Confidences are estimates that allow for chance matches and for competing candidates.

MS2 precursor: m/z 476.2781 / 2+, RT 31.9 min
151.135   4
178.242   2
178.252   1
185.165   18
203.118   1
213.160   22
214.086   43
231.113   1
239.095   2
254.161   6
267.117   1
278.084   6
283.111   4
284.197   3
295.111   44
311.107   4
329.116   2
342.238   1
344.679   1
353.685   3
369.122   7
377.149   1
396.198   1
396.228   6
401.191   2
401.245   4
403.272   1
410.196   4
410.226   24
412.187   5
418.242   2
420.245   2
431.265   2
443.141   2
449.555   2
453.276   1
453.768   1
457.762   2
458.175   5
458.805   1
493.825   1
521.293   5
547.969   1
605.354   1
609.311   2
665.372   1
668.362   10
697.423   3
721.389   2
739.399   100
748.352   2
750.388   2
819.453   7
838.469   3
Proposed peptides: {"IVAFTTATK": 0.99}
Calculated monoisotopic mass: 950.5437 Da
Error: -2.1 ppm
Bond coverage: 5 of 8
Taxon: Homo sapiens
Precursor neutral mass: 950.542 Da
Peaks accounted for: 739.40 (y7); 213.16 (b2); 185.17 (a2); 668.36 (y6); 521.29 (y5); 284.20 (b3); 838.47 (y8); 721.39 (y7-18); 420.25 (y4); 431.27 (b4); 403.27 (a4)

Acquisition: Taxon: Homo sapiens. The sample: material: CD34-enriched hematopoietic progenitor cells from mobilized blood; clinical group: benign (no hematological malignancy); extract: HLA class I peptides (W6/32 immunoaffinity); method: nano-LC-MS/MS, Orbitrap Fusion Lumos, CID, positive. No protease was added before measurement. Fragmentation used: CID.